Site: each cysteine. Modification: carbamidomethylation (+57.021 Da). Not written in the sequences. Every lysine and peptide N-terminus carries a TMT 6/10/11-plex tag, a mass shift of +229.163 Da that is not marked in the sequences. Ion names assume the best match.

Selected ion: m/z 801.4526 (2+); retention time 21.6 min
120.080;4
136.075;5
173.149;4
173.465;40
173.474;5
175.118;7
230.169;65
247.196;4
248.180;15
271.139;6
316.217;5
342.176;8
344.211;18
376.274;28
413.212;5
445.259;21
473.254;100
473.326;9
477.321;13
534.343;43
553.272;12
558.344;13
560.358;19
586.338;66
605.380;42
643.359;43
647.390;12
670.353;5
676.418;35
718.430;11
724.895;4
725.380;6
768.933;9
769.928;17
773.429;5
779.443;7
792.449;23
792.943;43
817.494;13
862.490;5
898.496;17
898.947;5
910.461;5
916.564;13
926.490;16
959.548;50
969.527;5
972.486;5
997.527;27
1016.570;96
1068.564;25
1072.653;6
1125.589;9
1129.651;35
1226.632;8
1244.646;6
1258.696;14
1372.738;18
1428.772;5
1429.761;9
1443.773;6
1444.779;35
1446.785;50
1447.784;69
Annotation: 230.17 [cleaved tag], 316.22 [a1+], 344.21 [b1+], 376.27 [y1+], 445.26 [a2+], 473.25 [b2+], 477.32 [y2+], 534.34 [y3+], 558.34 [a3+], 586.34 [b3+], 605.38 [y4+], 643.36 [b4+], 676.42 [y5+], 792.45 [p-H2O++], 792.94 [p-NH3++], 862.49 [y6+], 898.50 [a6+], 926.49 [b6+], 959.55 [y7+], 969.53 [a7+], 997.53 [b7+], 1016.57 [y8+], 1068.56 [b8+], 1125.59 [b9+], 1129.65 [y9+], 1226.63 [b10+], 1258.70 [y10+]
Candidate: NEIGPWAAGTK
ID confidence: 99%
Calculated mass: 1600.8979 Da
Intensity explained: 65%
Cleavages seen: 10 of 10
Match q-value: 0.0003
Protein: Proline dehydrogenase (CTHT_0074640, G0SI62)
Residues: 89-99
Organism: Chaetomium thermophilum

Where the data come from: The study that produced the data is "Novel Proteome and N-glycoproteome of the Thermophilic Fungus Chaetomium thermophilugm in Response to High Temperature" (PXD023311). Taxonomy: Thermochaetoides thermophila. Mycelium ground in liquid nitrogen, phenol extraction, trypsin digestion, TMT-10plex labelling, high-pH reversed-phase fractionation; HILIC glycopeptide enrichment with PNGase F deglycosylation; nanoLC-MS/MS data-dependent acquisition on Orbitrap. Recorded for this sample: strain: CGMCC 3.17990; material: mycelium; medium: CCM medium; time: 3 days growth; temperature: 30, 50 and 55 °C mixed in one TMT set; fraction: 8. The peptides result from digestion with trypsin. Fragment spectra were generated by HCD and measured on Q Exactive Plus.